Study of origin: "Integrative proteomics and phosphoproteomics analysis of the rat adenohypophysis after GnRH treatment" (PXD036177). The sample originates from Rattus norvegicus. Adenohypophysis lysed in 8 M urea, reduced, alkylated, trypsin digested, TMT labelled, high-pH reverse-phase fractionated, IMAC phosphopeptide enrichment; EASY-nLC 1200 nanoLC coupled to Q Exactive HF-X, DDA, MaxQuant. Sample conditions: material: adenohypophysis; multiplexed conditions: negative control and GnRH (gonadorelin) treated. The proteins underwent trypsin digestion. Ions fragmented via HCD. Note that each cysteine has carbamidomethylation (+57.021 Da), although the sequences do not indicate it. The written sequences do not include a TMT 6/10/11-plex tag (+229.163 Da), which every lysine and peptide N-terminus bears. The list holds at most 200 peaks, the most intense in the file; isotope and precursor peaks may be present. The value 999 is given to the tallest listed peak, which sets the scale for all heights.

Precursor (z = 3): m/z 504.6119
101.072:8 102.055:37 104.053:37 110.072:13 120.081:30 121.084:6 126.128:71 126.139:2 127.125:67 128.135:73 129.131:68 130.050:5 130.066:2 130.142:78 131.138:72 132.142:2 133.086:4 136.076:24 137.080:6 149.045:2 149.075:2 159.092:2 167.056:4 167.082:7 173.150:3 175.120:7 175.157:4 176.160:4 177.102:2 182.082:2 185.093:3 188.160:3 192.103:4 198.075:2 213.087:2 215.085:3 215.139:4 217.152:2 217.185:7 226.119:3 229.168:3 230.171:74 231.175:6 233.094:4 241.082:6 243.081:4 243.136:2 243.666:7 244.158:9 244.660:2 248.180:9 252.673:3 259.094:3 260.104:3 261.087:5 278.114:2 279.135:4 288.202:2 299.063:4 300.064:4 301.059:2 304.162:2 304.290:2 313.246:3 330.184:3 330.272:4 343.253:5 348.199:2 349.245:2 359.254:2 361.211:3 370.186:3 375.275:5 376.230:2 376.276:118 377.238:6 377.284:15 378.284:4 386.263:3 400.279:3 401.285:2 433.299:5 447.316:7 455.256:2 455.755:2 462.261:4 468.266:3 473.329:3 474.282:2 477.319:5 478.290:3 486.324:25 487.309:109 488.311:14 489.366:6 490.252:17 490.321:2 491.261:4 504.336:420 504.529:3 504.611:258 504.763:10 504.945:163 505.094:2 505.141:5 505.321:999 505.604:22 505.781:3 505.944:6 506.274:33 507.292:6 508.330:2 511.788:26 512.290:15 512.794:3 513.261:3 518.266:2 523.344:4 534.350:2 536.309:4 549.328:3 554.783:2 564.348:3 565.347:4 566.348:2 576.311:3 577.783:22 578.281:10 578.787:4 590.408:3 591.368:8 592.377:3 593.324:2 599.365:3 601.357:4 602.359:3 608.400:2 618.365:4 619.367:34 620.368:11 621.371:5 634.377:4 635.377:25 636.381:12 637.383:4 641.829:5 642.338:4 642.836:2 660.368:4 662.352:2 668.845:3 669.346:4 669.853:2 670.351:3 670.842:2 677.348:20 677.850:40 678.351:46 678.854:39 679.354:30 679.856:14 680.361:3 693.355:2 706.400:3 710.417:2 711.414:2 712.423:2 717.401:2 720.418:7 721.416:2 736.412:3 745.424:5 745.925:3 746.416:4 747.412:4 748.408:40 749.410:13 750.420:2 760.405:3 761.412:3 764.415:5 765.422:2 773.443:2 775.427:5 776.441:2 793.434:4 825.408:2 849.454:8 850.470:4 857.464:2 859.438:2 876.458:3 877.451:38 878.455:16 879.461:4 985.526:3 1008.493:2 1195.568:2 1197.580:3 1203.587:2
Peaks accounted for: y1 +K = 376.276; y2^2 +Q = 252.673; y3 +M = 635.377; y4 +E = 764.415; b1 +F = 377.238; b2 +E = 506.274; b3 +L = 619.367; b4 +E = 748.408; b5 +E = 877.451; b6 +M = 1008.493; y1-NH3 = 359.254; y2-H2O = 486.324; y2-NH3 = 487.309; y2-NH3^2 = 244.158; y4-H2O = 746.416; b3-H2O = 601.357; b5-H2O = 859.438; a1 = 349.245; a2 = 478.290; a3 = 591.368; a4 = 720.418; a5 = 849.454; prec^3 = 504.611; int(EL-CO) = 215.139; int(EE-H2O) = 241.082; int(EL) = 243.136; int(EE) = 259.094; int(MQ) = 260.104; imm(Q) = 101.072; imm(E) = 102.055; imm(M) = 104.053; imm(F) = 120.081; tag ion = 230.171; reporter = 126.128; reporter = 127.125; reporter = 128.135; reporter = 129.131; reporter = 130.142; reporter = 131.138; imm(F) 13C = 121.084; reporter 13C = 132.142; tag ion 13C = 231.175; y2-NH3^2 13C = 244.660; y2-NH3 13C = 488.311; prec^3 13C = 504.945; a3 13C = 592.377; b3 13C = 620.368; b3 13C2 = 621.371; y3 13C = 636.381; y3 13C2 = 637.383; a4 13C = 721.416; b4 13C = 749.410; b4 13C2 = 750.420; y4 13C = 765.422; b5 13C = 878.455; b5 13C2 = 879.461
Rank 1: FELEEMQK
Match probability: 0.99
Mods: only the fixed ones | Error: +2.1 ppm | Bond coverage: 7 of 7